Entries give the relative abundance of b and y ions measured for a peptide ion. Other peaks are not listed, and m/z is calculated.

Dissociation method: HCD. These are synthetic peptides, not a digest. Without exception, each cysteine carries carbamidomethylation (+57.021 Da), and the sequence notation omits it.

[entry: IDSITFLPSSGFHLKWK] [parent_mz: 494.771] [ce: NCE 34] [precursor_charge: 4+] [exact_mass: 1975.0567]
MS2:
add_peak(147.113, 140) <y1>
add_peak(229.118, 60) <b2>
add_peak(316.150, 70) <b3>
add_peak(333.192, 230) <y2>
add_peak(356.219, 40) <y5²⁺>
add_peak(396.217, 240) <y10³⁺>
add_peak(458.264, 40) <y7²⁺>
add_peak(461.287, 90) <y3>
add_peak(501.780, 170) <y8²⁺>
add_peak(530.282, 70) <b5>
add_peak(545.296, 350) <y9²⁺>
add_peak(574.371, 90) <y4>
add_peak(583.323, 20) <y15³⁺>
add_peak(593.822, 1000) <y10²⁺>
add_peak(650.364, 110) <y11²⁺>
add_peak(677.350, 80) <b6>
add_peak(711.430, 80) <y5>
add_peak(758.396, 10) <b14²⁺>
add_peak(858.498, 20) <y6>
add_peak(915.520, 50) <y7>
add_peak(1002.552, 120) <y8>
add_peak(1089.584, 150) <y9>
add_peak(1186.637, 40) <y10>
//

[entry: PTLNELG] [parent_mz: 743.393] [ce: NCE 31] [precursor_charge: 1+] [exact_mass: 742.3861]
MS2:
add_peak(199.108, 430) <b2>
add_peak(312.192, 290) <b3>
add_peak(426.235, 550) <b4>
add_peak(555.277, 1000) <b5>
add_peak(668.361, 300) <b6>
//

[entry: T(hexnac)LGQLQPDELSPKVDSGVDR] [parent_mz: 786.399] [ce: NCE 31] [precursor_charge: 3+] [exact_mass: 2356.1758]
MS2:
add_peak(175.119, 140) <y1>
add_peak(533.268, 250) <y5>
add_peak(586.817, 70) <y11²⁺>
add_peak(648.295, 80) <y6>
add_peak(651.338, 30) <y12²⁺>
add_peak(747.363, 80) <y7>
add_peak(757.378, 1000) <y14²⁺>
add_peak(821.408, 190) <y15²⁺>
add_peak(877.950, 370) <y16²⁺>
add_peak(941.979, 30) <y17²⁺>
add_peak(970.490, 590) <y18²⁺>
add_peak(972.511, 260) <y9>
add_peak(1059.543, 220) <y10>
add_peak(1172.627, 70) <y11>
add_peak(1301.670, 120) <y12>
add_peak(1513.749, 610) <y14>
//

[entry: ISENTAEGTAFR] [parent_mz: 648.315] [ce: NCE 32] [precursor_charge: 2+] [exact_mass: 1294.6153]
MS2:
add_peak(175.119, 260) <y1>
add_peak(201.123, 300) <b2>
add_peak(322.187, 90) <y2>
add_peak(330.166, 40) <b3>
add_peak(376.190, 20) <y7²⁺>
add_peak(393.224, 140) <y3>
add_peak(444.209, 60) <b4>
add_peak(494.272, 110) <y4>
add_peak(545.257, 40) <b5>
add_peak(551.294, 920) <y5>
add_peak(591.773, 20) <y11²⁺>
add_peak(680.336, 890) <y6>
add_peak(751.373, 1000) <y7>
add_peak(852.421, 550) <y8>
add_peak(966.464, 580) <y9>
add_peak(1095.506, 350) <y10>
add_peak(1182.539, 570) <y11>
//

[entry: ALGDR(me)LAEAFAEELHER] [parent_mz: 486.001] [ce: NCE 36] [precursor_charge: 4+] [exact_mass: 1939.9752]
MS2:
add_peak(175.119, 370) <y1>
add_peak(185.128, 310) <b2>
add_peak(221.114, 230) <y3²⁺>
add_peak(277.656, 140) <y4²⁺>
add_peak(304.162, 300) <y2>
add_peak(342.177, 30) <y5²⁺>
add_peak(406.698, 90) <y6²⁺>
add_peak(420.732, 30) <b8²⁺>
add_peak(441.220, 690) <y3>
add_peak(442.217, 420) <y7²⁺>
add_peak(456.251, 80) <b9²⁺>
add_peak(515.751, 120) <y8²⁺>
add_peak(527.294, 230) <b5>
add_peak(554.305, 710) <y4>
add_peak(567.285, 30) <y14³⁺>
add_peak(640.378, 70) <b6>
add_peak(683.347, 780) <y5>
add_peak(812.390, 950) <y6>
add_peak(840.457, 230) <b8>
add_peak(883.427, 1000) <y7>
add_peak(1030.495, 210) <y8>
add_peak(1101.532, 30) <y9>
//

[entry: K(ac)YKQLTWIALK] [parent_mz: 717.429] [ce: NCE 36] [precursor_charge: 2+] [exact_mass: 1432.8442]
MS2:
add_peak(147.113, 1000) <y1>
add_peak(260.197, 830) <y2>
add_peak(331.234, 720) <y3>
add_peak(334.176, 220) <b2>
add_peak(402.734, 80) <b6²⁺>
add_peak(444.318, 150) <y4>
add_peak(462.271, 50) <b3>
add_peak(495.774, 70) <b7²⁺>
add_peak(590.330, 50) <b4>
add_peak(630.397, 180) <y5>
add_peak(703.414, 260) <b5>
add_peak(731.445, 180) <y6>
add_peak(804.461, 540) <b6>
add_peak(990.541, 820) <b7>
add_peak(1103.625, 150) <b8>
add_peak(1174.662, 250) <b9>
//

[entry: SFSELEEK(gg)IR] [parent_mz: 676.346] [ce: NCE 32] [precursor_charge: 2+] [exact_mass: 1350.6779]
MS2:
add_peak(175.119, 160) <y1>
add_peak(235.108, 430) <b2>
add_peak(288.203, 120) <y2>
add_peak(322.140, 140) <b3>
add_peak(451.182, 80) <b4>
add_peak(451.259, 90) <y6²⁺>
add_peak(530.341, 220) <y3>
add_peak(559.296, 50) <y8²⁺>
add_peak(564.266, 30) <b5>
add_peak(589.290, 20) <b9²⁺>
add_peak(632.830, 20) <y9²⁺>
add_peak(659.383, 520) <y4>
add_peak(788.426, 970) <y5>
add_peak(901.510, 840) <y6>
add_peak(1030.553, 340) <y7>
add_peak(1117.585, 1000) <y8>
//

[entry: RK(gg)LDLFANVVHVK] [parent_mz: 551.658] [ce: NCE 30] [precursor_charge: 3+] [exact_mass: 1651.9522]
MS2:
add_peak(147.113, 120) <y1>
add_peak(192.124, 10) <y3²⁺>
add_peak(246.181, 120) <y2>
add_peak(314.182, 80) <b4²⁺>
add_peak(348.214, 130) <y6²⁺>
add_peak(370.724, 170) <b5²⁺>
add_peak(383.240, 370) <y3>
add_peak(383.732, 160) <y7²⁺>
add_peak(399.246, 10) <b2>
add_peak(444.259, 210) <b6²⁺>
add_peak(457.266, 160) <y8²⁺>
add_peak(479.777, 150) <b7²⁺>
add_peak(482.309, 590) <y4>
add_peak(512.330, 80) <b3>
add_peak(513.808, 30) <y9²⁺>
add_peak(536.799, 140) <b8²⁺>
add_peak(581.377, 300) <y5>
add_peak(586.333, 90) <b9²⁺>
add_peak(627.357, 640) <b4>
add_peak(635.867, 20) <b10²⁺>
add_peak(695.420, 830) <y6>
add_peak(704.396, 100) <b11²⁺>
add_peak(740.441, 890) <b5>
add_peak(753.931, 40) <b12²⁺>
add_peak(766.457, 1000) <y7>
add_peak(887.510, 260) <b6>
add_peak(913.525, 210) <y8>
add_peak(958.547, 140) <b7>
add_peak(1026.609, 10) <y9>
add_peak(1072.590, 80) <b8>
add_peak(1270.727, 30) <b10>
//